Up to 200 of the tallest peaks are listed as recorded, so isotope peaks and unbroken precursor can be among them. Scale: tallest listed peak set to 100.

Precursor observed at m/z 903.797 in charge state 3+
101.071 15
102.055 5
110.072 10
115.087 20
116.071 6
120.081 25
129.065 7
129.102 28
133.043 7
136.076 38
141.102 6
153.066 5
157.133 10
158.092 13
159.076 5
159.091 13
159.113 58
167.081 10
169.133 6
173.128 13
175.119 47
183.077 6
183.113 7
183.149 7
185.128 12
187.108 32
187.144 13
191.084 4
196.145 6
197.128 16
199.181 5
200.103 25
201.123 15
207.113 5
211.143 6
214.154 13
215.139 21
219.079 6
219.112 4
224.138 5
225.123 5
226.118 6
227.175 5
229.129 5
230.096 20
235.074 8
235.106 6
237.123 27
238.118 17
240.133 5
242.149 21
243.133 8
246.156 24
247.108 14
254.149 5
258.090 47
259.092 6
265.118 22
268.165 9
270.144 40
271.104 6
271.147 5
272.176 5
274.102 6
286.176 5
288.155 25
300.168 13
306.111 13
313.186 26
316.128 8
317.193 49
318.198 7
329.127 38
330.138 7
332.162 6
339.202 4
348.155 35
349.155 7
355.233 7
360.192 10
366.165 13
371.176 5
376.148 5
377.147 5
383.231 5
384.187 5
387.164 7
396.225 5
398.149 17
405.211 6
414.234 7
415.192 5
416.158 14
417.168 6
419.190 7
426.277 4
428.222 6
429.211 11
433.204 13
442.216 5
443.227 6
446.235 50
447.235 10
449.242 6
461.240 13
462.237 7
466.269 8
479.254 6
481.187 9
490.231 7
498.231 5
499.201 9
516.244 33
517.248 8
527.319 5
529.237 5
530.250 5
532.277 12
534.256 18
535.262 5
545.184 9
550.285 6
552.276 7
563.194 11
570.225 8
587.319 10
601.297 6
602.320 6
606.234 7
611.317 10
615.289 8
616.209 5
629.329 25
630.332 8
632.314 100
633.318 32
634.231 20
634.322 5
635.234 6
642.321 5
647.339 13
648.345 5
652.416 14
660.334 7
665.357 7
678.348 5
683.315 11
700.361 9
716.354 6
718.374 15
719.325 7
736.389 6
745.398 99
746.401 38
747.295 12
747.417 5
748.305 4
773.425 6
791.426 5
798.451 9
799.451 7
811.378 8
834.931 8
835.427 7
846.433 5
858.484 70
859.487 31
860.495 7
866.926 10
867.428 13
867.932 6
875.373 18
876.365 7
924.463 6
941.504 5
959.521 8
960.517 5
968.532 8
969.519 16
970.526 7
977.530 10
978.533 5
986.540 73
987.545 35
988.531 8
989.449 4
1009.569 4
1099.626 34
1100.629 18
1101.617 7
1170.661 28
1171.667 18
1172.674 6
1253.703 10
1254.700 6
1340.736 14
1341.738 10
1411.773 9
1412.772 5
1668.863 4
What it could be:
- SVTYTLAQLPC[+57.0215]ASM[+15.9949]ALQILWEAAR - secure, 99%
PTMs: carbamidomethylation on C11 and oxidation on M14 | Chemical formula: C120H193N31O36S2 | Calculated mass: 2708.3666 Da | Bonds covered: 14 of 23 | From protein: Prostaglandin E synthase (PTGES, O14684) | Location: 127-150 | Species: Homo sapiens | Measured neutral mass: 2708.369 Da | Stretches of unproven order: S1-V2, Y4-A7, Q8-L9, P10-M14
Fragment matches: 101.071 [Imm-Q] | 102.055 [Imm-E] | 133.043 [Imm-C(cam)] | 136.076 [Imm-Y] | 157.133 [int LA-CO] | 158.092 [y1-NH3] | 159.076 [int AS] | 159.091 [Imm-W] | 159.113 [a2] | 173.128 [int VT-CO] | 175.119 [y1] | 183.113 [int VT-H2O] | 183.149 [int LP-CO] | 185.128 [int LA] | 187.108 [b2] | 187.144 [int TL-CO] | 191.084 [int M[+15.9949]A-CO] | 197.128 [int TL-H2O] | 199.181 [int IL-CO] | 200.103 [int AQ] | 201.123 [int VT] | 211.143 [int LP] | 214.154 [int QL-CO] | 215.139 [int TL] | 219.079 [int M[+15.9949]A] | 227.175 [int IL] | 229.129 [y2-NH3] | 230.096 [int PC[+57.0215]-CO] | 235.074 [int SM[+15.9949]] | 237.123 [int TY-CO] | 242.149 [int QL] | 246.156 [y2] | 247.108 [int TY-H2O] | 258.090 [int PC[+57.0215]] | 259.092 [int PC[+57.0215] isotope] | 265.118 [int TY] | 268.165 [int TLA-H2O] | 270.144 [b3-H2O] | 271.147 [b3-H2O isotope] | 286.176 [int TLA] | 288.155 [b3] | 300.168 [y3-NH3] | 306.111 [int ASM[+15.9949]] | 313.186 [int LAQ] | 316.128 [int WE] | 317.193 [y3] | 318.198 [y3 isotope] | 329.127 [int PC[+57.0215]A] | 332.162 [int M[+15.9949]AL] | 339.202 [int QLP] | 348.155 [int TYT-H2O] | 349.155 [int TYT-H2O isotope] | 355.233 [int LQI] | 366.165 [int TYT] | 371.176 [int LPC[+57.0215]] | 377.147 [int ASM[+15.9949]A] | 387.164 [int WEA] | 414.234 [int TLAQ] | 416.158 [int PC[+57.0215]AS] | 428.222 [y4-H2O] | 429.211 [y4-NH3] | 433.204 [b4-H2O] | 446.235 [y4] | 447.235 [y4 isotope] | 449.242 [int YTLA] | 534.256 [b5-H2O] | 535.262 [b5-H2O isotope] | 563.194 [int PC[+57.0215]ASM[+15.9949]] | 615.289 [y5-NH3] | 632.314 [y5] | 633.318 [y5 isotope] | 634.231 [int PC[+57.0215]ASM[+15.9949]A] | 634.322 [y5 2nd isotope] | 635.234 [int PC[+57.0215]ASM[+15.9949]A isotope] | 647.339 [b6-H2O] | 648.345 [b6-H2O isotope] | 718.374 [b7-H2O] | 736.389 [b7] | 745.398 [y6] | 746.401 [y6 isotope] | 834.931 [y15-CH4SO²⁺] | 835.427 [y15-CH4SO²⁺ isotope] | 846.433 [b8-H2O] | 858.484 [y7] | 859.487 [y7 isotope] | 860.495 [y7 2nd isotope] | 866.926 [y15²⁺] | 867.428 [y15²⁺ isotope] | 867.932 [y15²⁺ 2nd isotope] | 959.521 [b9-H2O] | 960.517 [b9-H2O isotope] | 968.532 [y8-H2O] | 969.519 [y8-NH3] | 970.526 [y8-NH3 isotope] | 977.530 [b9] | 978.533 [b9 isotope] | 986.540 [y8] | 987.545 [y8 isotope] | 1099.626 [y9] | 1100.629 [y9 isotope] | 1170.661 [y10] | 1171.667 [y10 isotope] | 1172.674 [y10 2nd isotope] | 1253.703 [y11-CH4SO] | 1254.700 [y11-CH4SO isotope] | 1340.736 [y12-CH4SO] | 1341.738 [y12-CH4SO isotope] | 1411.773 [y13-CH4SO] | 1412.772 [y13-CH4SO isotope]

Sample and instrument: Derived from Homo sapiens. Sample details: material: primary fibroblasts; treatment: interleukin 1-beta; extract: cytoplasmic fraction; method: Q Exactive, data-dependent, label-free. Digestion protease: trypsin. Fragmentation: HCD.